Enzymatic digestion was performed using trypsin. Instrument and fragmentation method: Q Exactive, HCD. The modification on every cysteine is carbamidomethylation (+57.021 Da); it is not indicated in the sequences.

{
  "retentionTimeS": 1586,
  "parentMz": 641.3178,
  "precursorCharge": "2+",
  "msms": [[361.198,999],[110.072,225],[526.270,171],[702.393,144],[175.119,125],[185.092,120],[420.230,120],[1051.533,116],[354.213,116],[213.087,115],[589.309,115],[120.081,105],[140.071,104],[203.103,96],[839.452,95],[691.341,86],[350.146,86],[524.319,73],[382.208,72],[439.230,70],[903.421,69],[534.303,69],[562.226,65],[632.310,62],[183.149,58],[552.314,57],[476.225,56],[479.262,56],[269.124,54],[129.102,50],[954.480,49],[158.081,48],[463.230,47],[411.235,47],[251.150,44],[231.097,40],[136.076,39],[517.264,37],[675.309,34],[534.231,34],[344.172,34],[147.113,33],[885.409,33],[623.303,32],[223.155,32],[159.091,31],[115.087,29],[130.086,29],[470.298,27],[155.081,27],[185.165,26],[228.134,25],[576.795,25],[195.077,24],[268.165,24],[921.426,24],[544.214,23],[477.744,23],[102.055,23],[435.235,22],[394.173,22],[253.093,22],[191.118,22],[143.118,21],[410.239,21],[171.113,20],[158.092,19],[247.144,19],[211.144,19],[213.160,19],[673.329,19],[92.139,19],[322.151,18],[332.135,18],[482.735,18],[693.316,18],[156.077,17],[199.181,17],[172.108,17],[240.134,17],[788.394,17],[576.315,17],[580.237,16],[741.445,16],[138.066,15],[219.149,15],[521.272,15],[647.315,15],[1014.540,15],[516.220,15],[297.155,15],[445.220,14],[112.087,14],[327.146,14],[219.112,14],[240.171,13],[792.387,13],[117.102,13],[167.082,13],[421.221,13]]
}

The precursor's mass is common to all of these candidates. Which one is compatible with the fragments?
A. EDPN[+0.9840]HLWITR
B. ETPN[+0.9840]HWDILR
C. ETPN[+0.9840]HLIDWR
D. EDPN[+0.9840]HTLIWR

C.

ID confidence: high
Explained peaks: 102.055 [a1], 110.072 [Imm-H], 112.087 [Imm-R-NH3], 158.092 [y1-NH3], 159.091 [Imm-W], 175.119 [y1], 203.103 [a2], 213.087 [b2-H2O], 223.155 [internal HL-CO], 231.097 [b2], 251.150 [internal HL], 253.093 [internal N[+0.9840]H], 344.172 [y2-NH3], 350.146 [internal PN[+0.9840]H], 361.198 [y2], 420.230 [y6^2+], 463.230 [internal PN[+0.9840]HL], 476.225 [y3], 477.744 [y7^2+], 479.262 [internal N[+0.9840]HLI], 517.264 [y8-H2O^2+], 526.270 [y8^2+], 562.226 [b5-H2O], 576.315 [internal PN[+0.9840]HLI], 576.795 [y9^2+], 580.237 [b5], 589.309 [y4], 632.310 [p-H2O^2+], 675.309 [b6-H2O], 691.341 [internal PN[+0.9840]HLID], 693.316 [b6], 702.393 [y5], 788.394 [b7-H2O], 839.452 [y6], 903.421 [b8-H2O], 921.426 [b8], 954.480 [y7], 1051.533 [y8]